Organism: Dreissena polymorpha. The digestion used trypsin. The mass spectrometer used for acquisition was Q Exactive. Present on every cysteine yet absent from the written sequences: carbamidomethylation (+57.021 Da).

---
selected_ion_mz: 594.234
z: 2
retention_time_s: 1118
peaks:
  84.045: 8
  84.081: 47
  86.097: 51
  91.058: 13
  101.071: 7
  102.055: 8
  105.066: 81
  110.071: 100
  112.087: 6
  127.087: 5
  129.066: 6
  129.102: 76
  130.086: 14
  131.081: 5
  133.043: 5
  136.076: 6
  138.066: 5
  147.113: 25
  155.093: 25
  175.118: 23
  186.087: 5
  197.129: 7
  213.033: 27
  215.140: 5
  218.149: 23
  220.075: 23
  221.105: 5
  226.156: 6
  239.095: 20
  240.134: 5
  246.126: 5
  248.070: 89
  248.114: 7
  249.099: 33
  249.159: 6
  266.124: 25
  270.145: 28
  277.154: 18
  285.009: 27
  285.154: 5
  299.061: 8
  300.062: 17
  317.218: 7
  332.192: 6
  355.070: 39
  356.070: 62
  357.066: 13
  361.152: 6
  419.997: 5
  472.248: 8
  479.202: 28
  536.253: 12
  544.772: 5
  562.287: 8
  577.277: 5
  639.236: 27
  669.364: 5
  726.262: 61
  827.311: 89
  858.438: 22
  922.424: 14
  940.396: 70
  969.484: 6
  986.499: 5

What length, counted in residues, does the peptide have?
10 residues long.

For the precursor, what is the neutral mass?
M = (m/z − 1.00728) × 2 = 1186.453 Da.

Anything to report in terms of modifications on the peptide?
Modifications to report: none.

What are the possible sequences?
1. SCLTSCGSCR [very high, 99%]

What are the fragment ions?
175.118 (y1), 479.202 (y4), 639.236 (y5), 726.262 (y6), 827.311 (y7), 940.396 (y8), 248.070 (b2), 361.152 (b3), 220.075 (a2), 86.097 (imm. L/I), 112.087 (imm. R-NH3), 133.043 (imm. C(cam))

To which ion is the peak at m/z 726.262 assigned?
At m/z 726.262: y6, corresponding to the last 6 residues (SCGSCR), charge 1+.

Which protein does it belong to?
Uncharacterized protein (DPMN_031324, A0A9D4RH80), residues 1089 to 1098.

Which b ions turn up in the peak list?
b2 and b3.

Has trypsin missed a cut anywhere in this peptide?
None.